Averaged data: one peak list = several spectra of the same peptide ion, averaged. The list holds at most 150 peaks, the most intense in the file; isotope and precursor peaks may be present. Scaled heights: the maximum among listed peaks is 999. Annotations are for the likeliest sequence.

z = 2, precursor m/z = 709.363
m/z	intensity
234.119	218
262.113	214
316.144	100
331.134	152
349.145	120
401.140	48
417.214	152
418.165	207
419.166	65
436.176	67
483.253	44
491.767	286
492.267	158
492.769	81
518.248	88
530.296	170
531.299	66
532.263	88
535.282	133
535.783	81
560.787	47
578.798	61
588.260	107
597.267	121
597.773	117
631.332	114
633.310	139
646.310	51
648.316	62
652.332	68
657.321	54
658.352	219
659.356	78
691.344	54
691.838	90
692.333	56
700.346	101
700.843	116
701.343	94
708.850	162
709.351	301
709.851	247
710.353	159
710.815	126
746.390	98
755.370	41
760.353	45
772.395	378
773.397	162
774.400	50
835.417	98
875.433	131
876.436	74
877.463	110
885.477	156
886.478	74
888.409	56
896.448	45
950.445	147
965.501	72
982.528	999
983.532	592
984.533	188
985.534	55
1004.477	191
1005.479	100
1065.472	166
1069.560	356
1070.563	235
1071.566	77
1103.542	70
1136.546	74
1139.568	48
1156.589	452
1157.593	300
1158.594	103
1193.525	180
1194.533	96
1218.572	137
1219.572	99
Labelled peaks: 234.119 is a2+ | 262.113 is b2+ | 331.134 is b3-H2O+ | 349.145 is b3+ | 417.214 is y3+ | 418.165 is b4-H2O+ | 419.166 is b4-H2O+ M+1 | 436.176 is b4+ | 483.253 is y8-NH3++ | 491.767 is y8++ | 492.267 is y8++ M+1 | 492.769 is y8++ M+2 | 530.296 is y4+ | 531.299 is y4+ M+1 | 535.282 is y9++ | 535.783 is y9++ M+1 | 578.798 is y10++ | 646.310 is b6+ | 652.332 is y11++ | 658.352 is y5+ | 659.356 is y5+ M+1 | 700.346 is prec-H2O++ | 700.843 is prec-NH3++ | 701.343 is prec-NH3++ M+1 | 709.351 is prec++ | 709.851 is prec++ M+1 | 710.353 is prec++ M+2 | 755.370 is y6-NH3+ | 760.353 is b7+ | 772.395 is y6+ | 773.397 is y6+ M+1 | 774.400 is y6+ M+2 | 885.477 is y7+ | 886.478 is y7+ M+1 | 888.409 is b8+ | 965.501 is y8-NH3+ | 982.528 is y8+ | 983.532 is y8+ M+1 | 984.533 is y8+ M+2 | 985.534 is y8+ M+3 | 1069.560 is y9+ | 1070.563 is y9+ M+1 | 1071.566 is y9+ M+2 | 1139.568 is y10-NH3+ | 1156.589 is y10+ | 1157.593 is y10+ M+1 | 1158.594 is y10+ M+2
Proposed peptide: NFSSPLNQLQNR
How sure: 99%
Competing matches: -
Modified residues: none
Calculated mass: 1416.7110 Da
Explained intensity: 71%
Cleavages seen: 9 of 11
Stretches of unproven order: Q10-R12

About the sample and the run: Material from Zea mays was analysed. The fragmentation method was CID.